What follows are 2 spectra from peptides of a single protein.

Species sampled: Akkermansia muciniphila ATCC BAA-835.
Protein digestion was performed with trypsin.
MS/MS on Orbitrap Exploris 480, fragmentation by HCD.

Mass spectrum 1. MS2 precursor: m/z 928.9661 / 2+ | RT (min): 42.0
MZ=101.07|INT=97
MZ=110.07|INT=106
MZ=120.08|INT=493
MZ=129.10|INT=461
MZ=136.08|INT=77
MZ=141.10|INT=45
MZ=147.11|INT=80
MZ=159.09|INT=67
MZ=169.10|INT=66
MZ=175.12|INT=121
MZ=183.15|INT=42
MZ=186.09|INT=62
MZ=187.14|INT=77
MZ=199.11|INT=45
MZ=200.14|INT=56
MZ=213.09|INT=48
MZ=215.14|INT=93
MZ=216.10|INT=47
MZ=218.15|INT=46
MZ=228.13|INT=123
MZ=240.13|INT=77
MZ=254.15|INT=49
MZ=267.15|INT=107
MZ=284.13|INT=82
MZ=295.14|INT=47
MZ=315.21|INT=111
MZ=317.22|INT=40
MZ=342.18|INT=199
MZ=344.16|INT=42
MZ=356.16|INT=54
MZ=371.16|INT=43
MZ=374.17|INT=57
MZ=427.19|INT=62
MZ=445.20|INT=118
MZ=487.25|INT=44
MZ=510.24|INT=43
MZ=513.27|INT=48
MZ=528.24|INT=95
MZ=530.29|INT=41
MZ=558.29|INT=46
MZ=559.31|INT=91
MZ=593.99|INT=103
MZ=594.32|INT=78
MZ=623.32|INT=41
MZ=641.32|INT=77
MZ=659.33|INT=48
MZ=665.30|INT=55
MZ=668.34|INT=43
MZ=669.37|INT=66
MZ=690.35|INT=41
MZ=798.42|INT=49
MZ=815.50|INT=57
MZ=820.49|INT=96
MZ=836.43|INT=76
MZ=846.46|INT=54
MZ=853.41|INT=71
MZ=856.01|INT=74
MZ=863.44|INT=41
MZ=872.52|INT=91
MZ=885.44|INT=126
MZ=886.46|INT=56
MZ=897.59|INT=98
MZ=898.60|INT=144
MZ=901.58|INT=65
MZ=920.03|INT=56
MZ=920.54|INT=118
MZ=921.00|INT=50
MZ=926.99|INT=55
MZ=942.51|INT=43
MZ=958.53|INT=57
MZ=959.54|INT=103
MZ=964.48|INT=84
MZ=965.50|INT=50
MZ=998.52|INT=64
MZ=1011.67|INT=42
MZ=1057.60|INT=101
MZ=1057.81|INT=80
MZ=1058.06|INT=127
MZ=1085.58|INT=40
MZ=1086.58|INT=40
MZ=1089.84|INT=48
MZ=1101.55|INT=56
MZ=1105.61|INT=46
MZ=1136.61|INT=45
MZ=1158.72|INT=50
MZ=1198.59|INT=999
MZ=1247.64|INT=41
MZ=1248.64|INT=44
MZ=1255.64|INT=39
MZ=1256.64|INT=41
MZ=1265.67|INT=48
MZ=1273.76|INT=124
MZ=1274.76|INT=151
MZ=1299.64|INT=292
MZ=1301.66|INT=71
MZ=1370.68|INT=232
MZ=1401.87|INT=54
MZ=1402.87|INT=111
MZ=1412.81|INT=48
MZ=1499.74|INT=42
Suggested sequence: ITGSQATPCISEFSLFR [confident]
Marked peaks: 101.07 [Imm-Q]; 120.08 [Imm-F]; 175.12 [y(1)]; 187.14 [a(2)]; 215.14 [b(2)]; 254.15 [b(3)-18]; 344.16 [int(GSQA)]; 374.17 [int(TGSQ)]; 487.25 [b(5)]; 530.29 [a(6)]; 558.29 [b(6)]; 641.32 [b(7)-18]; 659.33 [b(7)]; 669.37 [y(5)]; 798.42 [y(6)]; 885.44 [y(7)]; 998.52 [y(8)]; 1101.55 [y(9)]; 1198.59 [y(10)]; 1299.64 [y(11)]; 1370.68 [y(12)]

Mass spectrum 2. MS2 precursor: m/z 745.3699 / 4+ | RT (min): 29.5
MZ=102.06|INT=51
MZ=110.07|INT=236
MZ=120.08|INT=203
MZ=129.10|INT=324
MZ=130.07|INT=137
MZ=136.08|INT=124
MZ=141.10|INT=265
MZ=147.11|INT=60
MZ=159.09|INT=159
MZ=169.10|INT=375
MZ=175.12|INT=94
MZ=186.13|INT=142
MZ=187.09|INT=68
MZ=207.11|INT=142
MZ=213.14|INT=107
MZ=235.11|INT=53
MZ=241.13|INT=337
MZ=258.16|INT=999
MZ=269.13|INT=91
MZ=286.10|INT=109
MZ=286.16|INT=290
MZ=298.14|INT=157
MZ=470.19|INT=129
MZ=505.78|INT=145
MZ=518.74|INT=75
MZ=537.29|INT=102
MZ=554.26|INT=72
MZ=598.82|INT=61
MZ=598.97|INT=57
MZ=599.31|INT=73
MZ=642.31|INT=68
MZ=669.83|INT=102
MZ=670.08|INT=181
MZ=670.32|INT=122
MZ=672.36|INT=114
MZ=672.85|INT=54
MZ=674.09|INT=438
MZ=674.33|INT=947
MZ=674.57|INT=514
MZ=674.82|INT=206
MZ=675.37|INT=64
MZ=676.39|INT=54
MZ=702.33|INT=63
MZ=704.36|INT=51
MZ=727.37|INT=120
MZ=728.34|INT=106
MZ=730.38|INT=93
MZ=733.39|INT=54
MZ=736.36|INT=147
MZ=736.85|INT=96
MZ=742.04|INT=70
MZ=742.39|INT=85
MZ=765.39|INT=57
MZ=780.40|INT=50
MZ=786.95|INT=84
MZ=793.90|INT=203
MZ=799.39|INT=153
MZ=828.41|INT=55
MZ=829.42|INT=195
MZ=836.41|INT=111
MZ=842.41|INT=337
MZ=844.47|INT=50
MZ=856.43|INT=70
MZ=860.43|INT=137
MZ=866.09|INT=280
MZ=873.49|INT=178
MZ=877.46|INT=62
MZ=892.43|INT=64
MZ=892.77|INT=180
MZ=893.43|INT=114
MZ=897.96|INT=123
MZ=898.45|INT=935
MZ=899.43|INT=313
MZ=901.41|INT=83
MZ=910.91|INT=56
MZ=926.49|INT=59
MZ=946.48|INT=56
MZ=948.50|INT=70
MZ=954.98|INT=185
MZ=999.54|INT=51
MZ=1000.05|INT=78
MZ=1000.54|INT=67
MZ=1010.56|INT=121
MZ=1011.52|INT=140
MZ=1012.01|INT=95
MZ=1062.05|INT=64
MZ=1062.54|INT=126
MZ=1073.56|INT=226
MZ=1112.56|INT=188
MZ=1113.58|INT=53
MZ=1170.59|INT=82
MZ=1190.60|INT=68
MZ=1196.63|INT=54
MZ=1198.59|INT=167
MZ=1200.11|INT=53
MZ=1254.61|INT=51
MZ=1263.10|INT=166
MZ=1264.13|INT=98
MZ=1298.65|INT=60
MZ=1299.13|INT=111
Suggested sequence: WVPAEGDTTINHAGWFWHQGQASRVK [confident]
Marked peaks: 102.06 [Imm-E]; 110.07 [Imm-H]; 120.08 [Imm-F]; 129.10 [y(1)-18]; 147.11 [y(1)]; 159.09 [Imm-W]; 258.16 [a(2)]; 286.16 [b(2)]; 298.14 [int(PAE)]; 470.19 [int(PAEGD)]; 505.78 [y(9)^2]; 598.82 [y(10)^2]; 598.97 [y(15)^3]; 672.36 [y(11)^2]; 674.09 [y(24)^4]; 742.04 [y(19)^3]; 765.39 [y(12)^2]; 793.90 [y(13)^2]; 799.39 [y(21)^3]; 829.42 [y(14)^2]; 842.41 [y(22)^3]; 866.09 [y(23)^3]; 873.49 [y(8)]; 897.96 [y(15)^2]; 898.45 [y(24)^3]; 954.98 [y(16)^2]; 1010.56 [y(9)]; 1011.52 [y(17)^2]; 1062.05 [y(18)^2]; 1112.56 [y(19)^2]; 1196.63 [y(10)]; 1198.59 [y(21)^2]; 1254.61 [y(22)-17^2]; 1263.10 [y(22)^2]; 1298.65 [y(23)^2]

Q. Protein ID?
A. alpha-L-fucosidase (Amuc_0392, B2UNB9).

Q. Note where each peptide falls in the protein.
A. WVPAEGDTTINHAGWFWHQGQASRVK (289-314), ITGSQATPCISEFSLFR (480-496).

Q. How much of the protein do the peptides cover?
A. Together they cover 43 out of 709 residues (6%).